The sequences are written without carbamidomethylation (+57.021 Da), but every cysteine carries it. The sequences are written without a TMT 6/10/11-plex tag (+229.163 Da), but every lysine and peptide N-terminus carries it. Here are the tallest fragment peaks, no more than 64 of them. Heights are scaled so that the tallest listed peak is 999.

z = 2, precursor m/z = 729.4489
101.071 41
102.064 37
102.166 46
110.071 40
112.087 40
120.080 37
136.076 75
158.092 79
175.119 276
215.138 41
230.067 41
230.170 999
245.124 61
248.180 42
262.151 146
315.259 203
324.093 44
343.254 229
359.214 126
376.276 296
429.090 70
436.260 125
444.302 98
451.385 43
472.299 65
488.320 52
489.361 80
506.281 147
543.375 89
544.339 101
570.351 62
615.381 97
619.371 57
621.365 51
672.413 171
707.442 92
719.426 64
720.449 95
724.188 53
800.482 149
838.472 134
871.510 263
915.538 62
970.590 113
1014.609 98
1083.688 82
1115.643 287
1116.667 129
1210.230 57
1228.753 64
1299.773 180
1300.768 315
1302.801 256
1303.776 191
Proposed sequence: LTVEQAVLLSR
Probability: 0.99
Modifications: only the fixed ones; Formula: C62[13C]4H117N16[15N]O19; Monoisotopic mass: 1456.8816 Da; Precursor mass error: +1.1 ppm; Matched intensity: 45%; Bonds covered: 8 of 10; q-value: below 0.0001; Source protein: ATP synthase mitochondrial F1 complex assembly factor 2 (Atpaf2, A0ABK0LH14); Location: 364-374; Protein's organism: Rattus norvegicus; Precursor neutral mass: 1456.883 Da; Residues the ladder does not order: Q5-A6
Labelled peaks:
| m/z | ion |
|---|---|
| 175.12 | y1 |
| 262.15 | y2 |
| 488.32 | y4 |
| 1115.64 | y10 |
| 343.25 | b1 |
| 444.30 | b2 |
| 543.38 | b3 |
| 672.41 | b4 |
| 871.51 | b6 |
| 158.09 | y1-NH3 |
| 245.12 | y2-NH3 |
| 315.26 | a1 |
| 720.45 | parent-H2O²⁺ |
| 101.07 | imm. Q |
| 112.09 | imm. R-NH3 |
| 230.17 | tag ion |

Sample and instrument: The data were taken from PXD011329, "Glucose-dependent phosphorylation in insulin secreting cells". The sample material stems from Rattus norvegicus. Sample conditions: strain: INS-1E; material: cell lysate; medium: Krebs-Ringer bicarbonate HEPES buffer; multiplexed conditions: high glucose 16.7 mM and low glucose 2.5 mM at 5, 30 and 60 min. Enzyme used for proteolysis: trypsin. Spectrometer: LTQ Orbitrap Elite.